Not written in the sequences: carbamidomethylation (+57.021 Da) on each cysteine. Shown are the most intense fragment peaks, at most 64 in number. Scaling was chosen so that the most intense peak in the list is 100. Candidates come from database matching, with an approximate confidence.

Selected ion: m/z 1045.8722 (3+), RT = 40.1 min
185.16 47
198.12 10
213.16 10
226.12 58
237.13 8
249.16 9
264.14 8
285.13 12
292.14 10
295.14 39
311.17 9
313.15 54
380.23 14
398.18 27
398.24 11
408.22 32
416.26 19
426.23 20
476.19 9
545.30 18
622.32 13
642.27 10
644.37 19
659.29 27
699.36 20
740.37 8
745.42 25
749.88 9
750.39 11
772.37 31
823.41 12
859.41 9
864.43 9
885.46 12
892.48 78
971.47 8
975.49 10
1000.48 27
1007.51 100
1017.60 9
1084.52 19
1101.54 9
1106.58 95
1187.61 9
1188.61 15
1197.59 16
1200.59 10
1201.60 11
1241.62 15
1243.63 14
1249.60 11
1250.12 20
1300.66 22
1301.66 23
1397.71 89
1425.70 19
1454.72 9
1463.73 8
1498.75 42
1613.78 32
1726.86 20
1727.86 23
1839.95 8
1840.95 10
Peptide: VIPQSLPYHFNIIDTPGHVDFTVEVNR[Dimethyl]
Posterior probability: 0.85
Also possible: -
Mods: dimethylation on R27 | Chemical formula: C145H219N37O41 | Theoretical neutral mass: 3134.6189 Da | Precursor error: -7.7 ppm | Bond coverage: 15 of 26 | Source protein: Elongation factor G (fusA, A5FMY3) | Location: 79-105 | Species: Flavobacterium johnsoniae
Annotation: a2 185.16; internal-PQ-28 198.12; b2 213.16; internal-PQ 226.12; internal-HV 237.13; internal-HF 285.13; internal-PGH 292.14; internal-PQS-18 295.14; internal-PQS 313.15; internal-PYH 398.18; y3 416.26; internal-IPQS 426.23; y4 545.30; y10^2 622.32; y5 644.37; internal-PYHFN 659.29; y12^2 699.36; y6 745.42; y13^2 749.88; y13^2 13C 750.39; internal-PYHFNI 772.37; y7 892.48; y8 1007.51; y9 1106.58; y10 1243.63; y11 1300.66; y11 13C 1301.66; y12 1397.71; y13 1498.75; y14 1613.78; y15 1726.86; y15 13C 1727.86; y16 1839.95; y16 13C 1840.95

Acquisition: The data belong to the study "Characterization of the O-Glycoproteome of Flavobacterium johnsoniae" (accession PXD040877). The sample material stems from Flavobacterium johnsoniae UW101. Recorded for this sample: strain: UW101; material: soluble fraction; extract: SDS-PAGE gel bands, trypsin digest. Digestion: trypsin. Which instrument? Orbitrap Fusion Lumos.